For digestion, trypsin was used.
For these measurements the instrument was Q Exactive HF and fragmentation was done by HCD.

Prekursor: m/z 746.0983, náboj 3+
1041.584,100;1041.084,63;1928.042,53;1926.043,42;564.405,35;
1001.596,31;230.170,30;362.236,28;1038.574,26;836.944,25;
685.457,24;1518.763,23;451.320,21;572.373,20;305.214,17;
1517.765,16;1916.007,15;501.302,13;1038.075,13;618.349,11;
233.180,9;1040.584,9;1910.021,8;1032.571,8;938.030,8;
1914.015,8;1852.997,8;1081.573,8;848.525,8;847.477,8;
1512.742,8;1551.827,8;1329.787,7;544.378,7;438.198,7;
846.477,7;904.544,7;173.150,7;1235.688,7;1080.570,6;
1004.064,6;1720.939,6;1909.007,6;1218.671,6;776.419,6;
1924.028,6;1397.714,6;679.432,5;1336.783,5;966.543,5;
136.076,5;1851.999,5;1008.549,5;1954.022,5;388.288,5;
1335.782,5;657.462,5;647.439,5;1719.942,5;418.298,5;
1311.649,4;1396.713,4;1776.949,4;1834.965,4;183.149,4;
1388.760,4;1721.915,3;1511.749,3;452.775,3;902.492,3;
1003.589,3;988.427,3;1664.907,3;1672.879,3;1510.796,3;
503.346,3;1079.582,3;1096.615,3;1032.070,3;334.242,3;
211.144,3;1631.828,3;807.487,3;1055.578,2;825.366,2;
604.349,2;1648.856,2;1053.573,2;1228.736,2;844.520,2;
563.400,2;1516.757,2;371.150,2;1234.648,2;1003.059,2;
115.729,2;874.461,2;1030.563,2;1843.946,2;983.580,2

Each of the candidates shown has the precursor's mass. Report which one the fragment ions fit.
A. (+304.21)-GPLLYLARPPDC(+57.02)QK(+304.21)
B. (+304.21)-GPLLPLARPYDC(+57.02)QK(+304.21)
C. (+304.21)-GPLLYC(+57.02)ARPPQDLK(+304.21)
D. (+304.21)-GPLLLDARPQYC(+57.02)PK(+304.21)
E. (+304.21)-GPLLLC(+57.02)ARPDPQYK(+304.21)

Option C: (+304.21)-GPLLYC(+57.02)ARPPQDLK(+304.21).

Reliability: 0.99
Identified fragments:
mz,ion
136.076,imm Y
305.214,tag ion
334.242,a(1)
362.236,b(1)
438.198,int. PPQD
451.320,y(1)
452.775,y(5)++
501.302,y(6)++
544.378,a(3)
564.405,y(2)
572.373,b(3)
618.349,b(8)++
657.462,a(4)
679.432,y(3)
685.457,b(4)
776.419,y(10)++
807.487,y(4)
836.944,b(12)++
848.525,b(5)
904.544,y(5)
938.030,y(13)++
983.580,y(6)-H2O
1001.596,y(6)
1008.549,b(6)
1079.582,b(7)
1218.671,b(8)-NH3
1228.736,y(8)
1235.688,b(8)
1388.760,y(9)
1551.827,y(10)
1664.907,y(11)
1672.879,b(12)